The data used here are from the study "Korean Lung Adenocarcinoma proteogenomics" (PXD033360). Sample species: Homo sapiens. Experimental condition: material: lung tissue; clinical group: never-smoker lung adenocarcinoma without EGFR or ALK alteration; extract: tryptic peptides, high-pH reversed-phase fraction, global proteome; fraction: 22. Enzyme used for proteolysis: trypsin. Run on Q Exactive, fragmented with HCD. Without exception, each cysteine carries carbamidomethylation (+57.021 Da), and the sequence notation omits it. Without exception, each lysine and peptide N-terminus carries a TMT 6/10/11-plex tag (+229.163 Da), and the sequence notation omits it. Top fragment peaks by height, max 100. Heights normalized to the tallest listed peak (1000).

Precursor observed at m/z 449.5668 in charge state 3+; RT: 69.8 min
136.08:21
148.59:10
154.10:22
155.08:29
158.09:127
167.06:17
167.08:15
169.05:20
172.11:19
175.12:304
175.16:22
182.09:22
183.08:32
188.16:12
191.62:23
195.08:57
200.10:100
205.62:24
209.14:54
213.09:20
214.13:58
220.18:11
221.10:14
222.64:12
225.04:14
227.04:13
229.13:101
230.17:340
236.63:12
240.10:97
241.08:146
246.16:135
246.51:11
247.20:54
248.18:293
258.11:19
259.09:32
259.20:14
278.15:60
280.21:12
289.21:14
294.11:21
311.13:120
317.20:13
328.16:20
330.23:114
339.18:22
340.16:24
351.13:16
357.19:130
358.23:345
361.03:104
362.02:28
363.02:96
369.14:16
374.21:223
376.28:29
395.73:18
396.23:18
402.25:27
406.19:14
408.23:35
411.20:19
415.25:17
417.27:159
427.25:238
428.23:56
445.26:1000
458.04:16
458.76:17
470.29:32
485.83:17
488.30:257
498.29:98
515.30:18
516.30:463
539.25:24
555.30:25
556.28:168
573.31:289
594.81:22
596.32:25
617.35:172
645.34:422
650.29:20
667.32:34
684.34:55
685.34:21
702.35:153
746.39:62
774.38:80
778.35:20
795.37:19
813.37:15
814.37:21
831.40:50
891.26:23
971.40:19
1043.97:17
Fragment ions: y1 175.12 | y2 246.16 | y3 374.21 | y5 573.31 | y6 702.35 | y7 831.40 | b1 358.23 | b2 445.26 | b3 516.30 | b4 645.34 | b5 774.38 | y1-NH3 158.09 | y2-NH3 229.13 | y3-NH3 357.19 | y4-NH3 428.23 | y5-NH3 556.28 | y6-H2O 684.34 | y7-NH3 814.37 | b2-H2O 427.25 | b3-H2O 498.29 | a1 330.23 | a2 417.27 | a3 488.30 | a4 617.35 | a5 746.39 | internal QA-CO 172.11 | internal QA 200.10 | internal EQ-H2O 240.10 | internal EE-H2O 241.08 | internal EQ 258.11 | internal EE 259.09 | internal QAQ 328.16 | tag ion 230.17
Leading candidate: QSAEEQAQAR
Certainty: 99%
Formula: C51[13C]4H92N17[15N]O21; Protein match: Plectin (PLEC, Q15149); Protein positions: 2256-2265; Protein's organism: Homo sapiens; Residues the ladder does not order: Q6-A7